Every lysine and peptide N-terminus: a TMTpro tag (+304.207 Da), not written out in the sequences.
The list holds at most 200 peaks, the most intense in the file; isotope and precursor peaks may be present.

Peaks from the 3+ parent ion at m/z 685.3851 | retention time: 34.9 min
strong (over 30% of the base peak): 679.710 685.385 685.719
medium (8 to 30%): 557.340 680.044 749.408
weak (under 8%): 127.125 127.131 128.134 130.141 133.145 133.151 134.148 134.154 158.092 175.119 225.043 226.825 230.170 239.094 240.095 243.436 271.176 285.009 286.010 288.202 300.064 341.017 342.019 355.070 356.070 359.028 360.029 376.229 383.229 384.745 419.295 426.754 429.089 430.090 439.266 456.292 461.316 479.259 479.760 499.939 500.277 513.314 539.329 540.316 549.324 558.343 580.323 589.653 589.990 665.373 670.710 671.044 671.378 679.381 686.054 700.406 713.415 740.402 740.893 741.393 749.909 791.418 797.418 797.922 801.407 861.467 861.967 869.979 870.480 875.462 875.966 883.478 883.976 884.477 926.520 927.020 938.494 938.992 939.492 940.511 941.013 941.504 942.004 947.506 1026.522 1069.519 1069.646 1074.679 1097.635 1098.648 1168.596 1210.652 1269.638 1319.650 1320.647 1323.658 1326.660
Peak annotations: 175.119 -> y1+ +R | 288.202 -> y2+ +I | 456.292 -> y4+ +PA | 557.340 -> y5+ +T | 801.407 -> y7+ +ED | 479.259 -> y8++ +R | 797.418 -> y14++ | 461.316 -> b1+ +R | 384.745 -> b4++ +IGH | 1097.635 -> b7+ +TVE | 549.324 -> b7++ | 749.408 -> b10++ +RED | 883.976 -> b13++ +TPA | 940.511 -> b14++ +I | 158.092 -> y1-NH3+ | 271.176 -> y2-NH3+ | 439.266 -> y4-NH3+ | 539.329 -> y5-H2O+ | 540.316 -> y5-NH3+ | 1069.519 -> y9-NH3+ | 1168.596 -> y10-NH3+ | 1269.638 -> y11-NH3+ | 376.229 -> b4-NH3++ | 426.754 -> b5-NH3++ | 740.402 -> b10-H2O++ | 740.893 -> b10-NH3++ | 791.418 -> b11-NH3++ | 875.462 -> b13-NH3++ | 1069.646 -> a7+ | 679.381 -> prec-H2O+++ | 679.710 -> prec-NH3+++ | 685.385 -> prec+++ | 383.229 -> int. TPAI | 127.125 -> reporter ion | 127.131 -> reporter ion | 128.134 -> reporter ion | 130.141 -> reporter ion | 133.145 -> reporter ion | 133.151 -> reporter ion | 134.148 -> reporter ion | 134.154 -> reporter ion | 479.760 -> y8++ 13C | 558.343 -> y5+ 13C | 680.044 -> prec-NH3+++ 13C | 685.719 -> prec+++ 13C | 686.054 -> prec+++ 13C2 | 741.393 -> b10-NH3++ 13C | 749.909 -> b10++ 13C | 797.922 -> y14++ 13C | 875.966 -> b13-NH3++ 13C | 884.477 -> b13++ 13C | 941.013 -> b14++ 13C
Top hit: RIGHTVEREDTPAIR
Est. probability: 99%
Precursor error: -0.9 ppm | Share of listed intensity explained: 81% | Bonds covered: 8 of 14 | Order taken from the database: I2-H4, T5-E7, E9-D10, P12-A13

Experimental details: Cleaved with trypsin. Recorded on Orbitrap Fusion Lumos.